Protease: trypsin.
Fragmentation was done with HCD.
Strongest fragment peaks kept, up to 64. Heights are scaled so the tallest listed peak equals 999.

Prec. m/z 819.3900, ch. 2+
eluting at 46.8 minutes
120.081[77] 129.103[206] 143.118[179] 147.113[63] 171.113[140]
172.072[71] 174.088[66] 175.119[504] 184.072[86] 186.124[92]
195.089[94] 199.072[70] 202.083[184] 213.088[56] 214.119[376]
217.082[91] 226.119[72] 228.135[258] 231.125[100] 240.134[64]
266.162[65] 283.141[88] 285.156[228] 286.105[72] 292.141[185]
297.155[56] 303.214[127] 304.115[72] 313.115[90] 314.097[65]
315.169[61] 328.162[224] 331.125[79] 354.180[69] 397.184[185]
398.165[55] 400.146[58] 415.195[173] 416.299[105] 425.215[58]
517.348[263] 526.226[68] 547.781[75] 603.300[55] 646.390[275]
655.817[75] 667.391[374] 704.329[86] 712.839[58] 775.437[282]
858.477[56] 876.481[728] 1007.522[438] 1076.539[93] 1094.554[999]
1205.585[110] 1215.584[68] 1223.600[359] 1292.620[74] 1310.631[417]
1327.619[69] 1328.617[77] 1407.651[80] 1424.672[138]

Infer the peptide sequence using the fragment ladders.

From precursor m/z 819.3900 and charge 2+, the neutral mass comes to 1636.765 Da.

y-ion series, C-terminus onward, starting at 19.018 (water plus a proton):
y1 175.119: +156.101 = R
y2 303.214: +128.095 = K
y3 416.299: +113.085 = L/I
y4 517.348: +101.049 = T
y5 646.390: +129.042 = E
y6 775.437: +129.047 = E
y7 876.481: +101.044 = T
y8 1007.522: +131.041 = M
y9 1094.554: +87.032 = S
y10 1223.600: +129.046 = E
y11 1310.631: +87.031 = S
y12 1424.672: +114.041 = N
Intact peptide (MH+) less the final y ion: 213.10 = a gap that fits N + V (order open)

b fragments, read from the N-terminus, starting with one proton (1.007):
b2 214.119: +213.112 = a gap that fits G + R, or N + V (order open)
b3 328.162: +114.043 = N
b4 415.195: +87.033 = S

These steps get as far as <213.112>NSESMTEETLKR, leaving the gaps open. L stands for leucine or isoleucine, which have the same mass.

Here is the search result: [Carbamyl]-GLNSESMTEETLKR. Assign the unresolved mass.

213.112 Da is [Carbamyl]-GL, whose residues add up to 213.111.
The whole peptide comes to 1636.773 Da, against 1636.765 measured.

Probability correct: 0.99
Fragment annotation: 1094.554 -> y9 | 876.481 -> y7 | 175.119 -> y1 | 1007.522 -> y8 | 1310.631 -> y11 | 214.119 -> b2 | 1223.600 -> y10 | 775.437 -> y6 | 646.390 -> y5 | 517.348 -> y4 | 228.135 -> int(LN) | 328.162 -> b3 | 397.184 -> b4-18 | 202.083 -> int(NS) | 415.195 -> b4 | 1424.672 -> y12 | 303.214 -> y2 | 1205.585 -> y10-18 | 416.299 -> y3 | 1076.539 -> y9-18 | 186.124 -> a2 | 217.082 -> int(SE) | 313.115 -> int(NSE-18) | 704.329 -> y12-17^2 | 184.072 -> int(NS-18) | 1407.651 -> y12-17 | 331.125 -> int(NSE) | 547.781 -> y9^2 | 655.817 -> y11^2 | 1292.620 -> y11-18 | 304.115 -> int(SES) | 286.105 -> int(SES-18) | 199.072 -> int(SE-18) | 526.226 -> b5-18 | 174.088 -> int(NS-28) | 315.169 -> int(LNS) | 712.839 -> y12^2 | 858.477 -> y7-18 | 297.155 -> int(LNS-18) | 398.165 -> b4-17 | 603.300 -> y10-18^2